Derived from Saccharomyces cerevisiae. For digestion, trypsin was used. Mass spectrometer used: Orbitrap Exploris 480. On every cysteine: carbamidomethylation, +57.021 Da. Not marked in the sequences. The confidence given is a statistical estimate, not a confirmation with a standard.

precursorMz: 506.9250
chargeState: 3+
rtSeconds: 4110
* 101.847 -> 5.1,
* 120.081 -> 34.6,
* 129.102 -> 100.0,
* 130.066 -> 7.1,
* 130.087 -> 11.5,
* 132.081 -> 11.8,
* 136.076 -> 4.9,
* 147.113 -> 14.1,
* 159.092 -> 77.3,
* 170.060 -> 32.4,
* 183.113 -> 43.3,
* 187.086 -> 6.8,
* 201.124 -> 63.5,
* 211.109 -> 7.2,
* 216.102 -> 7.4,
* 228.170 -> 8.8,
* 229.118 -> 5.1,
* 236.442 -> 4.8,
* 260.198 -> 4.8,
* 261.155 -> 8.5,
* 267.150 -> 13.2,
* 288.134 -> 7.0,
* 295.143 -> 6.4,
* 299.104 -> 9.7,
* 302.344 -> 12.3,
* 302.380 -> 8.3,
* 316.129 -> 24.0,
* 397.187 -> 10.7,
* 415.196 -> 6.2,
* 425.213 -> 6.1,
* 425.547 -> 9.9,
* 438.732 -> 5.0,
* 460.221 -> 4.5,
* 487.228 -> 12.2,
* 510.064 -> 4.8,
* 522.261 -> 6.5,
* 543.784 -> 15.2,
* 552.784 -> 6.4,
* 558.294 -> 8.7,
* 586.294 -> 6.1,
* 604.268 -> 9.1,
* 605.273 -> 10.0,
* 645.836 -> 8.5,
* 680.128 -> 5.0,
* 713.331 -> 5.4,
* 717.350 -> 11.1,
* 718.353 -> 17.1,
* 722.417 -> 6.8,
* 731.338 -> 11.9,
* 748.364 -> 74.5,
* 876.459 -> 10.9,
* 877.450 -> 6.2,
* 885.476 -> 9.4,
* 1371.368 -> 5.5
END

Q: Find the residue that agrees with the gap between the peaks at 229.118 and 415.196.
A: The match is tryptophan (W): gap 186.078, residue mass 186.079.

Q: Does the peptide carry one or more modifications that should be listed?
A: No, none to report.

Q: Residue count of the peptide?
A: Residue count: 12.

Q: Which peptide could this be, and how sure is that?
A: EVWEVKPENFNK
Assignment confidence: 0.99

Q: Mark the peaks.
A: y(1) (147.113) | y(2) (261.155) | y(4) (522.261) | y(6) (748.364) | y(7) (876.459) | y(7)++ (438.732) | y(9)++ (552.784) | y(10)++ (645.836) | b(2) (229.118) | b(3) (415.196) | y(1)-H2O (129.102) | y(1)-NH3 (130.087) | y(6)-NH3 (731.338) | y(9)-H2O++ (543.784) | b(2)-H2O (211.109) | b(3)-H2O (397.187) | a(2) (201.124) | internal VK (228.170) | internal WE-CO (288.134) | internal WE (316.129) | imm. F (120.081) | imm. W (159.092)

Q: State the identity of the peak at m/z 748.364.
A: That's y(6) at m/z 748.364, in other words the last 6 residues (PENFNK), charge 1+.

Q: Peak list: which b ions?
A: b2 and b3.

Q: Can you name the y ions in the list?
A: y1, y2, y4, y6, y7, y9 and y10.

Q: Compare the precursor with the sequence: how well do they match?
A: The computed m/z is 506.9244; the error is therefore +1.1 ppm.